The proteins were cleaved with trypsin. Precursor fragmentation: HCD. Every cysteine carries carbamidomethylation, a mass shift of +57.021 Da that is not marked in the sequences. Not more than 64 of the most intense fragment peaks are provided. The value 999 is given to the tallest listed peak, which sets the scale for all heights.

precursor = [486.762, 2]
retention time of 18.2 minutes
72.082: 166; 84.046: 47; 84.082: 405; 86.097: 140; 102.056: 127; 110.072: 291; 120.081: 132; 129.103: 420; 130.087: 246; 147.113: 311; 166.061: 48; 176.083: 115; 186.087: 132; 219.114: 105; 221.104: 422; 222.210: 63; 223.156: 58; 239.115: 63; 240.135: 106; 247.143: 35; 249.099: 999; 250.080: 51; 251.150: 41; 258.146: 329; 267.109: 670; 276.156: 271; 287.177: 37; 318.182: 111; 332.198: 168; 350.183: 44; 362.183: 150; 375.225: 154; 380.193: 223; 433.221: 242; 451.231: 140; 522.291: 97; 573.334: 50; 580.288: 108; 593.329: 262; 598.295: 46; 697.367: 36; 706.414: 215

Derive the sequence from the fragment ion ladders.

Taking the precursor at m/z 486.762 with its charge of 2+, we get a neutral mass of 971.509 Da.

y series (read from the C-terminus; start 19.018, water plus a proton):
y1 147.113: +128.095 = K
y2 276.156: +129.043 = E
y3 375.225: +99.069 = V
y4 522.291: +147.066 = F
y5 593.329: +71.038 = A
y6 706.414: +113.085 = L/I
Going from the last y ion to the whole peptide (MH+): 266.10 = a mass that would fit E + H

The b series goes from the N-terminus, and its starting value is a proton (1.007):
b2 267.109: +266.102 = a mass that would fit E + H
b3 380.193: +113.084 = L/I
b4 451.231: +71.038 = A
b5 598.295: +147.064 = F
b6 697.367: +99.072 = V
From the final b ion to the whole peptide (MH+ minus water): 257.14 = a mass that would fit E + K, or R + T

These singly charged ions give only part of the sequence: [266.102]LAFVEK. Any L could be I.

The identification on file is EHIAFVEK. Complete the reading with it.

EH accounts for the 266.102 gap (calc. 266.102).
The peptide's calculated mass is 971.508 Da.

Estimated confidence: 0.99
What each peak is:
imm V	72.082
imm E-H2O	84.046
imm K-NH3	84.082
imm L/I	86.097
a1	102.056
imm H	110.072
imm F	120.081
y1-H2O	129.103
y1-NH3	130.087
y1	147.113
int(AF)	219.114
int(HI-CO)	223.156
a2	239.115
int(FV)	247.143
b2-H2O	249.099
int(HI)	251.150
y2-H2O	258.146
b2	267.109
y2	276.156
int(AFV)	318.182
int(IAF)	332.198
b3-H2O	362.183
y3	375.225
b3	380.193
b4-H2O	433.221
b4	451.231
y4	522.291
b5-H2O	580.288
y5	593.329
b5	598.295
b6	697.367
y6	706.414